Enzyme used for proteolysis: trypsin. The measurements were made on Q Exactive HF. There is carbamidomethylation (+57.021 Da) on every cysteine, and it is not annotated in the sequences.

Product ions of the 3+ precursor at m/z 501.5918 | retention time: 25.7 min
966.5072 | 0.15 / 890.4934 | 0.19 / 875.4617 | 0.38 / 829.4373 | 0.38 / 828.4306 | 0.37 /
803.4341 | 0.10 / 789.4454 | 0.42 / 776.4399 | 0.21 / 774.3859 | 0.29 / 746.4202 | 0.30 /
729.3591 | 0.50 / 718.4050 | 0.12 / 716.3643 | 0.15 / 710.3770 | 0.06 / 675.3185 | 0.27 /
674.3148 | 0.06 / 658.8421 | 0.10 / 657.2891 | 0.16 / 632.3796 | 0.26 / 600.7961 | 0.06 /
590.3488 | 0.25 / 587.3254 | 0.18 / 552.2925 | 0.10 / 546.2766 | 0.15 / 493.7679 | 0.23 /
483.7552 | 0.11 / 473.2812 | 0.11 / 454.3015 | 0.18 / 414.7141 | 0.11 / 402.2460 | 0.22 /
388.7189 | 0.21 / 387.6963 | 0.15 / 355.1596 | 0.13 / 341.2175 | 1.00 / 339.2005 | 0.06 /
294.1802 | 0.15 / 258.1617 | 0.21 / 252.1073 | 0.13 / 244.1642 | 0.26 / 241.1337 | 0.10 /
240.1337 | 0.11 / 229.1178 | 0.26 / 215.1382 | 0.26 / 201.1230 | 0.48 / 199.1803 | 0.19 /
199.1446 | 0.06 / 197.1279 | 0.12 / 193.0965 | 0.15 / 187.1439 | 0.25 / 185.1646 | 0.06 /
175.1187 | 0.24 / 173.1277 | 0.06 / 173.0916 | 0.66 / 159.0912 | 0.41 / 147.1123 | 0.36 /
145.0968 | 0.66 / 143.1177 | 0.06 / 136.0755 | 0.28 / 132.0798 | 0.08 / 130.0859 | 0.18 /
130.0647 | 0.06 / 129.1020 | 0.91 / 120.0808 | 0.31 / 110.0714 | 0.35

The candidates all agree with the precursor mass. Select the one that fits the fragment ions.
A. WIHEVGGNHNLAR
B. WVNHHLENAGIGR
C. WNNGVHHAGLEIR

B; WVNHHLENAGIGR. b and y ion matches: 3 for A, 11 for B and 3 for C.

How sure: 99%
Annotated peaks: 110.0714 [immonium H]; 159.0912 [immonium W]; 175.1187 [y1]; 258.1617 [a2]; 402.2460 [y4]; 473.2812 [y5]; 483.7552 [y9 2+]; 552.2925 [y10 2+]; 587.3254 [y6]; 600.7961 [y11-NH3 2+]; 657.2891 [b5-NH3]; 658.8421 [y12 2+]; 674.3148 [b5]; 716.3643 [y7]; 829.4373 [y8]; 966.5072 [y9]